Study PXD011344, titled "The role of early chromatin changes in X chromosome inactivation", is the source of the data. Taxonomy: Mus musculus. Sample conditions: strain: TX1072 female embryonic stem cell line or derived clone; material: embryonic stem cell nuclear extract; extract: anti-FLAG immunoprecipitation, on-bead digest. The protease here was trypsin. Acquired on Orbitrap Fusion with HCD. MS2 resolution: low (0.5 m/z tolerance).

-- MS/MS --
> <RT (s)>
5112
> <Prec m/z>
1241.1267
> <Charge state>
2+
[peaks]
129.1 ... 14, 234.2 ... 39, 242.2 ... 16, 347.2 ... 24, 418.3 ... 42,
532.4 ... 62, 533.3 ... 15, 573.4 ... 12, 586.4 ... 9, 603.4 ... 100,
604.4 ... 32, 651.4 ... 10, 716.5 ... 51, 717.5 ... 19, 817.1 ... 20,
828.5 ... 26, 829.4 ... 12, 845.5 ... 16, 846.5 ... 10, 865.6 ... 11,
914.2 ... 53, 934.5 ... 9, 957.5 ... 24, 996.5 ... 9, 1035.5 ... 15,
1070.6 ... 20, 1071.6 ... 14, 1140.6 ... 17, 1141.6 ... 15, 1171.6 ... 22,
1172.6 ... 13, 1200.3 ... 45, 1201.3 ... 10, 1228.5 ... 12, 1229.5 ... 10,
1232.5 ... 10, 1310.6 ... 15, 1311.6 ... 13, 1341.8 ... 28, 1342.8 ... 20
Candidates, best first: {"IKEEGTGIELTGIGSC(triox)EIANALSK": 0.85}
PTMs: trioxidation on C16; Molecular formula: C103H177N27O41S; Calculated monoisotopic mass: 2480.2316 Da; Intensity explained: 76%; Cleavages seen: 14 of 23; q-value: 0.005; Taxon: Mus musculus; Neutral mass: 2480.239 Da; Residues whose order the peaks leave open: I1-K2, E3-I8, G12-I13, G14-S15, S23-K24
Peak identities:
234.2 y2
347.2 y3
418.3 y4
532.4 y5
603.4 y6
716.5 y7
845.5 y8
996.5 y9
1140.6 y11
1310.6 y13
242.2 b2
828.5 b8
957.5 b9
1070.6 b10
1171.6 b11
1341.8 b13
129.1 y1-H2O
586.4 y6-NH3
533.3 y5 iso1
604.4 y6 iso1
717.5 y7 iso1
829.4 b8 iso1
846.5 y8 iso1
1071.6 b10 iso1
1141.6 y11 iso1
1172.6 b11 iso1
1311.6 y13 iso1
1342.8 b13 iso1